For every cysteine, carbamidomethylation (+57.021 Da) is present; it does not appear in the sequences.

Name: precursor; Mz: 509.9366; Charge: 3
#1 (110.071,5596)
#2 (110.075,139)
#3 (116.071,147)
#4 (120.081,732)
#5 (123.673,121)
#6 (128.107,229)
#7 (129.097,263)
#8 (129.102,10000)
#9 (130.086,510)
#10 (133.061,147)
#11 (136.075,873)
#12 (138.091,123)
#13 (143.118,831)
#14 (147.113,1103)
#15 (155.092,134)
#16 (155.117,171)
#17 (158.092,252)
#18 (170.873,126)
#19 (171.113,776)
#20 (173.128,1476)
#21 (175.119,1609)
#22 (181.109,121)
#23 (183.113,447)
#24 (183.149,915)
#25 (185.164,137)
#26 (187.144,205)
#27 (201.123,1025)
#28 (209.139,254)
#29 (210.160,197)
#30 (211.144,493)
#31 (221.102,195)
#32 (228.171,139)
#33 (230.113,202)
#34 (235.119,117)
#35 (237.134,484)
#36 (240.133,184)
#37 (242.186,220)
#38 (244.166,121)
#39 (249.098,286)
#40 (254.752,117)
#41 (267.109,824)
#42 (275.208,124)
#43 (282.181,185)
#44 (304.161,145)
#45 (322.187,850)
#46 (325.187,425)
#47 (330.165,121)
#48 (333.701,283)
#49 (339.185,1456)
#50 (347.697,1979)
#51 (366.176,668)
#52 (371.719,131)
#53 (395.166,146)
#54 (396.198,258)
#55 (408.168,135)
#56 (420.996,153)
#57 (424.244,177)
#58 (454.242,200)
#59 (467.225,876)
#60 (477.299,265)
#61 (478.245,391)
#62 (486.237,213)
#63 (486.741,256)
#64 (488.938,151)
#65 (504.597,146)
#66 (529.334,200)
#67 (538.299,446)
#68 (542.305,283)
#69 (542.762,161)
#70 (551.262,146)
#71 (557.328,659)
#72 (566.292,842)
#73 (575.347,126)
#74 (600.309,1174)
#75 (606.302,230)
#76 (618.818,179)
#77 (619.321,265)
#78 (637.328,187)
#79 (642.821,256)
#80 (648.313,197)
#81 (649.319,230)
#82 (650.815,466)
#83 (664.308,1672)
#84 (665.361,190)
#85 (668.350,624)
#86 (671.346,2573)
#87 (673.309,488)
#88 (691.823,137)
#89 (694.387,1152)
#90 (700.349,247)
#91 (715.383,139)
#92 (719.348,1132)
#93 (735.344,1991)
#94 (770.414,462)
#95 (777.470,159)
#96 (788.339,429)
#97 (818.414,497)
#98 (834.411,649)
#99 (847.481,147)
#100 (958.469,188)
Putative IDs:
  KVTVEHVAGGVM[+15.9949]ER [confident, 99%]
PTMs: oxidation on M12; Formula: C64H110N20O21S; Bonds covered: 8 of 13; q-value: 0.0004; Source protein: Membrane-associated protease 1 (RIL182_02785, C7GEE9); Protein's organism: Roseburia intestinalis; Order not shown by the fragments: T3-E5, G9-M12
Explained peaks: 175.119 -> y1 | 304.161 -> y2 | 664.308 -> y6 | 735.344 -> y7 | 834.411 -> y8 | 486.237 -> y9++ | 650.815 -> y12++ | 700.349 -> y13++ | 228.171 -> b2 | 557.328 -> b5 | 694.387 -> b6 | 347.697 -> b6++ | 158.092 -> y1-NH3 | 600.309 -> y6-CH4SO | 671.346 -> y7-CH4SO | 770.414 -> y8-CH4SO | 454.242 -> y9-CH4SO++ | 618.818 -> y12-CH4SO++ | 668.350 -> y13-CH4SO++ | 210.160 -> b2-H2O | 211.144 -> b2-NH3 | 339.185 -> b6-NH3++ | 529.334 -> a5 | 330.165 -> int. TVE | 366.176 -> int. VEH | 467.225 -> int. TVEH | 110.071 -> imm(H) | 486.741 -> y9++ iso1 | 619.321 -> y12-CH4SO++ iso1

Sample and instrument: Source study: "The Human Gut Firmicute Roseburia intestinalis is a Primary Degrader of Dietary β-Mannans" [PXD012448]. Source organism: Roseburia intestinalis L1-82. Sample conditions: strain: L1-82; genome: PRJNA30005; medium: YCFA with 0.5% acetylated galactoglucomannan; time: mid-exponential phase. The enzyme used for digestion was trypsin. Spectra were acquired by HCD fragmentation; the instrument was Q Exactive.